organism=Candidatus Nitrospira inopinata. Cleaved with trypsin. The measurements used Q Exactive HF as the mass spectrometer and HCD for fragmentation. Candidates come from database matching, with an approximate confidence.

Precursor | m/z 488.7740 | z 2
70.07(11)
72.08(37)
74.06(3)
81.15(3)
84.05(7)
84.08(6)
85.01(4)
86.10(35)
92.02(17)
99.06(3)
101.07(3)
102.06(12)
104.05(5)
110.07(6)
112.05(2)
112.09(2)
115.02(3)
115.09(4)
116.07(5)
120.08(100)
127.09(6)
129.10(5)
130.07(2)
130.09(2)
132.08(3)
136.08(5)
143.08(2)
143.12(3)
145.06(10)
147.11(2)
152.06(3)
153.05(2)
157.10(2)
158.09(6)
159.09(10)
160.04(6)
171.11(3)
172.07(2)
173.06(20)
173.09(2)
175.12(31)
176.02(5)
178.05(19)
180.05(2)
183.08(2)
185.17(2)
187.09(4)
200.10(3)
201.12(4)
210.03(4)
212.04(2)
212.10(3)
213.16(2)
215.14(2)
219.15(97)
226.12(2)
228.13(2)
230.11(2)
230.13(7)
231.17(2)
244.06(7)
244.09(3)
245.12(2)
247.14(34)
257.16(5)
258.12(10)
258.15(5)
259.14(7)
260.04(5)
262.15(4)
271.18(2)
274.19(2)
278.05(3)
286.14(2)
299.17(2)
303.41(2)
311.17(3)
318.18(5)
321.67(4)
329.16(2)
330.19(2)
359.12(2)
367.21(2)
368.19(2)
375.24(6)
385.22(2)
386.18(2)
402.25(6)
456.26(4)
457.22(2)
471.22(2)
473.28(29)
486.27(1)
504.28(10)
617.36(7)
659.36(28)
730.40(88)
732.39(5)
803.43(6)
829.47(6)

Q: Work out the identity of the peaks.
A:
- 72.08: V immonium
- 84.05: Q-17 immonium
- 101.07: Q immonium
- 112.09: R-17 immonium
- 120.08: F immonium
- 143.12: int(VA-28)
- 158.09: y1-17
- 159.09: W immonium
- 171.11: int(VA)
- 175.12: y1
- 200.10: int(AQ)
- 219.15: a2
- 228.13: int(QV)
- 230.13: int(AW-28)
- 247.14: b2
- 257.16: y2-17
- 258.12: int(AW)
- 274.19: y2
- 299.17: int(AQV)
- 318.18: b3
- 321.67: y5-17^2+
- 329.16: int(AWA)
- 330.19: y5^2+
- 385.22: y3-17
- 386.18: int(WAQ)
- 402.25: y3
- 456.26: y4-17
- 457.22: int(AWAQ)
- 473.28: y4
- 659.36: y5
- 730.40: y6
- 829.47: y7

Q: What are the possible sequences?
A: FVAWAQVR
Match probability: 0.99
Close rivals: nothing close

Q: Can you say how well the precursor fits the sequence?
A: Computed m/z 488.7718, giving +4.5 ppm error.

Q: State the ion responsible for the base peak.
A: Ion F immonium is the peak at m/z 120.08: the immonium ion of phenylalanine.

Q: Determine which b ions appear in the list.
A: b2 and b3.

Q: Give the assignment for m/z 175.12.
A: Peak m/z 175.12 -> y1: the last residue (R), charge 1+.